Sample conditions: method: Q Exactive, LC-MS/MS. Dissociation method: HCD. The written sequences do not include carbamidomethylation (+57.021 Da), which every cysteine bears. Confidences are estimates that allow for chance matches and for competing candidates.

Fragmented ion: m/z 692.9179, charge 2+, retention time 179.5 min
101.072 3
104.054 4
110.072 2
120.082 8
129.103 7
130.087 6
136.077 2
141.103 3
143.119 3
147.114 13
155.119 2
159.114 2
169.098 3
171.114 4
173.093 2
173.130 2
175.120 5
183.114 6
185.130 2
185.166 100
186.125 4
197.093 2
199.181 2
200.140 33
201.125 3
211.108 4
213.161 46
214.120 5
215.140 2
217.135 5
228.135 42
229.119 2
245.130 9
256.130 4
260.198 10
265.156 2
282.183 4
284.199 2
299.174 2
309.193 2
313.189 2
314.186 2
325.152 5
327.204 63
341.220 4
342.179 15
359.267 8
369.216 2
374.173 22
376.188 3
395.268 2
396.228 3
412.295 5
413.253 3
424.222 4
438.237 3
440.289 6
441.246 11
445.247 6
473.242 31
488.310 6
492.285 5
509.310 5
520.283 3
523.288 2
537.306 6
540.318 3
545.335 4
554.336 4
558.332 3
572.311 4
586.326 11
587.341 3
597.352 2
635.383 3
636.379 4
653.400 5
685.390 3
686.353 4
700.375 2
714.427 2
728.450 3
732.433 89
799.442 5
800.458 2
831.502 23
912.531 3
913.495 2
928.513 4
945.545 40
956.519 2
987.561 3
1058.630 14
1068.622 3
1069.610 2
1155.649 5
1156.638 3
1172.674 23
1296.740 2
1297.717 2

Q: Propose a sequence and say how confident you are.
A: VINLNVPFEVIK
Conf.: almost certain

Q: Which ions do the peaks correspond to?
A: 120.082 -> immonium F; 129.103 -> y1-18; 130.087 -> y1-17; 147.114 -> y1; 185.166 -> a2; 186.125 -> int(NV-28); 200.140 -> int(IN-28); 201.125 -> int(EV-28); 211.108 -> int(EV-18); 213.161 -> b2; 214.120 -> int(NV); 217.135 -> int(PF-28); 228.135 -> int(IN); 229.119 -> int(EV); 245.130 -> int(PF); 260.198 -> y2; 309.193 -> b3-18; 327.204 -> b3; 341.220 -> int(INL); 342.179 -> int(NLN); 359.267 -> y3; 374.173 -> int(PFE); 376.188 -> int(FEV); 412.295 -> a4; 440.289 -> b4; 441.246 -> int(NLNV); 473.242 -> int(VPFE); 488.310 -> y4; 537.306 -> b5-17; 554.336 -> b5; 586.326 -> int(PFEVI); 635.383 -> y5; 636.379 -> b6-17; 653.400 -> b6; 714.427 -> y6-18; 732.433 -> y6; 831.502 -> y7; 928.513 -> y8-17; 945.545 -> y8; 1058.630 -> y9; 1155.649 -> y10-17; 1172.674 -> y10

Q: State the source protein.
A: GTP:AMP phosphotransferase AK3, mitochondrial (AK3, Q9UIJ7), residues 111 to 122.

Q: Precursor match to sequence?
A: The m/z calculates to 692.9136, so the error is +6.2 ppm.

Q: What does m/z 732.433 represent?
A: Peak at m/z 732.433, assigned y6: the last 6 residues (PFEVIK), charge 1+.

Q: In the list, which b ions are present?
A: b2, b3, b4, b5 and b6.